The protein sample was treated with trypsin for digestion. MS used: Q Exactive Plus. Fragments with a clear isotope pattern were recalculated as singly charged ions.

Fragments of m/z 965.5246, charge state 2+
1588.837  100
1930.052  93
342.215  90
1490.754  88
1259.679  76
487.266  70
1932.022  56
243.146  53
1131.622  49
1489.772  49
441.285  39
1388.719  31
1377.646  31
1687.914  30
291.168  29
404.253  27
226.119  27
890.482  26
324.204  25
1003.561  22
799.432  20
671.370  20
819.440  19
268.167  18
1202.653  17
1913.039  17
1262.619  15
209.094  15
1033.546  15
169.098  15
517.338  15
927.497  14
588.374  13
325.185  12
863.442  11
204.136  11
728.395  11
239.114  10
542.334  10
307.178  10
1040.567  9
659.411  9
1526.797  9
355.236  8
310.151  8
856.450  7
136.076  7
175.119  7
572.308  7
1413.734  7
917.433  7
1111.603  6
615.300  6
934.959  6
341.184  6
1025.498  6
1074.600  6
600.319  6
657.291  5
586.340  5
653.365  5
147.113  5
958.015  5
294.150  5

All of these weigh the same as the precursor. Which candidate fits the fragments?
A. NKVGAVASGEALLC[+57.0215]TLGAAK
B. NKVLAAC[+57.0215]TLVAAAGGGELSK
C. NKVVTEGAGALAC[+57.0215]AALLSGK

C, i.e. NKVVTEGAGALAC[+57.0215]AALLSGK. The counts of b and y ions that match are 5 for A, 5 for B and 31 for C.

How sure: almost certain
Matched peaks:
y(1) 147.113
y(2) 204.136
y(3) 291.168
y(4) 404.253
y(5) 517.338
y(6) 588.374
y(7) 659.411
y(8) 819.440
y(9) 890.482
y(10) 1003.561
y(11) 1074.600
y(12) 1131.622
y(13) 1202.653
y(14) 1259.679
y(15) 1388.719
y(16) 1489.772
y(17) 1588.837
y(18) 1687.914
b(2) 243.146
b(3) 342.215
b(4) 441.285
b(5) 542.334
b(6) 671.370
b(7) 728.395
b(8) 799.432
b(9) 856.450
b(10) 927.497
b(11) 1040.567
b(12) 1111.603
b(15) 1413.734
b(16) 1526.797
b(2)-NH3 226.119
b(3)-H2O 324.204
b(3)-NH3 325.185
b(6)-H2O 653.365
precursor 1930.052
y(16) iso1 1490.754